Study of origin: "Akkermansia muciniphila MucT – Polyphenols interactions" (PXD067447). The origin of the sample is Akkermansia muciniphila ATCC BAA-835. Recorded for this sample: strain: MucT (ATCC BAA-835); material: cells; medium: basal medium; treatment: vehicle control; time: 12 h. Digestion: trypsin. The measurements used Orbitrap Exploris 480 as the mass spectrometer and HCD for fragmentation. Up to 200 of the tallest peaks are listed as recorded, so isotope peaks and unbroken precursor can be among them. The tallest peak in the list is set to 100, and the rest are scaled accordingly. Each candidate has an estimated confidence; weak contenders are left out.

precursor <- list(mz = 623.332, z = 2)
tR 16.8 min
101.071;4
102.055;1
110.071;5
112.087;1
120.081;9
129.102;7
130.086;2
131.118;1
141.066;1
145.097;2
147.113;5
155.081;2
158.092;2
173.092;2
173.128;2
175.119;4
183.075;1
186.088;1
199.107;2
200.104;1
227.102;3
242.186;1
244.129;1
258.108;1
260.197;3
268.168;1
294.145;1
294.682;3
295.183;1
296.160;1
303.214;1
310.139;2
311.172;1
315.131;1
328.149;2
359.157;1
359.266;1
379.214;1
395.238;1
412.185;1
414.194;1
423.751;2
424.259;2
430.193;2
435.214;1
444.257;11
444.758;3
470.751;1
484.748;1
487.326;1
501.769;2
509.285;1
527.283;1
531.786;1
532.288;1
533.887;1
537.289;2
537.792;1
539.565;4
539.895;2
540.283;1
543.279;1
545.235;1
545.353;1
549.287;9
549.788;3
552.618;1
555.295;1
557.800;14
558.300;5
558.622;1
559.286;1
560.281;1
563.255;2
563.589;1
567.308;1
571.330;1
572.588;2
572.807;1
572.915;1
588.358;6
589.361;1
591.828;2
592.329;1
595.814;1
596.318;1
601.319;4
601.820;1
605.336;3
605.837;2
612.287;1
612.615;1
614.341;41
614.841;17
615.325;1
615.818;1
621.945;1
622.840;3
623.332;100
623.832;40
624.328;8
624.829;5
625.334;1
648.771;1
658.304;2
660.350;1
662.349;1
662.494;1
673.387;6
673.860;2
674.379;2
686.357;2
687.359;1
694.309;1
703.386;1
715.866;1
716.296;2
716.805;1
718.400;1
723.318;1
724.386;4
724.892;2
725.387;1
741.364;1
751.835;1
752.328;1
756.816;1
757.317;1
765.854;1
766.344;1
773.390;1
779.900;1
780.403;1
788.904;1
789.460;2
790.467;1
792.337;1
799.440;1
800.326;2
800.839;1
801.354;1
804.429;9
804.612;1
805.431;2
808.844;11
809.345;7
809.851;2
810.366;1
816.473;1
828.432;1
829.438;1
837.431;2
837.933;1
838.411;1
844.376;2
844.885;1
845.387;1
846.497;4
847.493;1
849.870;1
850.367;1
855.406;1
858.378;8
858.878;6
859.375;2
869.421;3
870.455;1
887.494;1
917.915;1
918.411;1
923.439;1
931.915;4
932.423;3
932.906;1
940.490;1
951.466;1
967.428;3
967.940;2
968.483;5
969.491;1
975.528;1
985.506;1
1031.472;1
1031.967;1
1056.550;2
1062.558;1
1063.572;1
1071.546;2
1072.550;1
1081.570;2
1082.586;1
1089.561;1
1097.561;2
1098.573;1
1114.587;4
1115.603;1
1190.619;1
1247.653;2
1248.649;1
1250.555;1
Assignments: y1 = 175.119 | y5 = 588.358 | y6 = 703.386 | y7 = 816.473 | y8^2 = 444.257 | y9^2 = 501.769 | y10^2 = 537.289 | y11^2 = 572.807 | b2 = 173.092 | b3 = 244.129 | b4 = 359.157 | b5 = 430.193 | b6 = 543.279 | b7 = 658.304 | b11 = 1071.546 | y1-17 = 158.092 | y5-17 = 571.330 | y6-17 = 686.357 | y7-17 = 799.440 | y9-17 = 985.506 | y10-17 = 1056.550 | b2-18 = 155.081 | b5-18 = 412.185 | a2 = 145.097 | precursor^2 = 623.332 | imm R-17 = 112.087 | y8^2 13C = 444.758 | y10^2 13C = 537.792 | y5 13C = 589.361 | precursor^2 13C = 623.832 | precursor^2 13C2 = 624.328 | precursor^2 13C3 = 624.829 | y6-17 13C = 687.359 | b11 13C = 1072.550
Ranked matches:
  TAADAIDSAVRR 99%
Mods: none
Calculated monoisotopic mass: 1244.6473 Da
Bonds covered: 8 of 11
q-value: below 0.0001
Protein: 3-isopropylmalate dehydrogenase (leuB, B2UQ84)
Protein positions: 324-335
Species: Akkermansia muciniphila
Observed mass: 1244.649 Da
Residues the ladder does not order: S8-R11